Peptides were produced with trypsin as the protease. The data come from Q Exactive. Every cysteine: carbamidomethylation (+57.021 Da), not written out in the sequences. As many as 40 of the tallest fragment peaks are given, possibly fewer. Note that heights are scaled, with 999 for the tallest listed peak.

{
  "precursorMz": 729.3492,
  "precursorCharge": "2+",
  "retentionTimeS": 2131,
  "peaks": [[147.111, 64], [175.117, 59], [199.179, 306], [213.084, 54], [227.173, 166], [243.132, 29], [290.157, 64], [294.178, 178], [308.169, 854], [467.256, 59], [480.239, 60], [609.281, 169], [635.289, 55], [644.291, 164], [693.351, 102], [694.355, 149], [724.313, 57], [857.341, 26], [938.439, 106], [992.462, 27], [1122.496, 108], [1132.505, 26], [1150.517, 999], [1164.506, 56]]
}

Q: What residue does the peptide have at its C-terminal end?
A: That is lysine (K).

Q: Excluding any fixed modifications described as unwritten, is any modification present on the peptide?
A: Yes. On the peptide: deamidation on N8 and deamidation on Q9.

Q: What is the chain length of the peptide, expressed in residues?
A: Residue count: 13.

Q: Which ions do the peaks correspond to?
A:
147.111,y1
213.084,internal PD
290.157,b3-H2O
294.178,y2
308.169,b3
480.239,y4
609.281,y5
635.289,y11-H2O++
644.291,y11++
724.313,y6
938.439,y8
1132.505,y10-H2O
1150.517,y10
1164.506,b11

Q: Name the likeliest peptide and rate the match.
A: LGHPDTLN[Deamidated]Q[Deamidated]GEFK (confidence 99%)

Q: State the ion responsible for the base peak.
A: The signal at m/z 1150.517 corresponds to y10, namely the last 10 residues (PDTLNQGEFK), charge 1+.

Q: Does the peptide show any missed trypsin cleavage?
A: It has none.

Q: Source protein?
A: Protein S100-A9 (S100A9, P06702), residues 26 to 38.

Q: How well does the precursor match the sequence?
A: theoretical_mz=729.3490; error=+0.3 ppm.